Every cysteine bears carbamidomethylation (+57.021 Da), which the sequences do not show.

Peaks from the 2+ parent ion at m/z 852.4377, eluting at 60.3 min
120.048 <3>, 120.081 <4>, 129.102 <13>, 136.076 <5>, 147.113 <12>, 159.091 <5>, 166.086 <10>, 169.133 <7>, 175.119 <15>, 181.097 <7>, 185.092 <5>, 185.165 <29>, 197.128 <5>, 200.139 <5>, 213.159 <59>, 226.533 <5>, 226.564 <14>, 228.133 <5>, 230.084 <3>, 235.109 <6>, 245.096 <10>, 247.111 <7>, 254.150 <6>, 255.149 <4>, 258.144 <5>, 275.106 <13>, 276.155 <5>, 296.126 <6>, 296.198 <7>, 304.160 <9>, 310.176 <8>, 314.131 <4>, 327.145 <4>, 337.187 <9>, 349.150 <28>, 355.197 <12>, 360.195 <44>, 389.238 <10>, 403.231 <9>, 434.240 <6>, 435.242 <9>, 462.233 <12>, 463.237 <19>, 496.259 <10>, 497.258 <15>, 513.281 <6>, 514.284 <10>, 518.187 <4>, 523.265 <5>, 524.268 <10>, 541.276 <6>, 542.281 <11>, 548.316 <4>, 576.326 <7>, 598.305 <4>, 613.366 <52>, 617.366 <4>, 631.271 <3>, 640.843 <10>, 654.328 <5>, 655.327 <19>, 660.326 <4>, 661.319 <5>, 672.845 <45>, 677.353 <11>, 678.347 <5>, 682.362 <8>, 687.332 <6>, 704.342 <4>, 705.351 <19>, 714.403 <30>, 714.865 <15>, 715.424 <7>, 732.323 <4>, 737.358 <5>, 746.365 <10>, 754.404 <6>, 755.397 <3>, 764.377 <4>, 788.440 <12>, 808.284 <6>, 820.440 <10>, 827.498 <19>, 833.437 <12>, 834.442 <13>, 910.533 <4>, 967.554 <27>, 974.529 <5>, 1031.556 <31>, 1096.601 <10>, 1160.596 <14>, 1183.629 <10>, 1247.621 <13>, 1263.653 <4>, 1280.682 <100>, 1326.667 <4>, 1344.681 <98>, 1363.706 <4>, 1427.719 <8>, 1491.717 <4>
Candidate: IVM[Oxidation]PSEGM[Oxidation]LTPIVER, confident
Modifications: oxidation on M3 and oxidation on M8
Theoretical neutral mass: 1702.8634 Da
Matched intensity: 53%
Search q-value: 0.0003
From protein: DUF4912 domain-containing protein (Ferpe_1205, H9UCQ0)
Fragment annotation:
  1280.682 y12-CH4SO
  1344.681 y12
  213.159 b2
  613.366 y5
  672.845 y12++
  360.195 b3
  1031.556 y9
  185.165 a2
  967.554 y9-CH4SO
  827.498 y7
  175.119 y1
  1160.596 y10
  1247.621 y11
  746.365 y13++
  640.843 y12-CH4SO++
  1183.629 y11-CH4SO
  820.440 p-CH4SO++
  1096.601 y10-CH4SO
  304.160 y2
  403.231 y3
  1427.719 y13-CH4SO
  296.198 b3-CH4SO
  737.358 y13-H2O++
  974.529 y8
  1491.717 y13
  1326.667 y12-H2O
  910.533 y8-CH4SO
  518.187 internal PSEGM[Oxidation]
  631.271 internal PSEGM[Oxidation]L

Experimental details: Species sampled: Fervidobacterium pennivorans DSM 9078. Recorded for this sample: strain: DSM 9078; genome: CP003260. Enzyme: trypsin. Acquired on Orbitrap Exploris 480.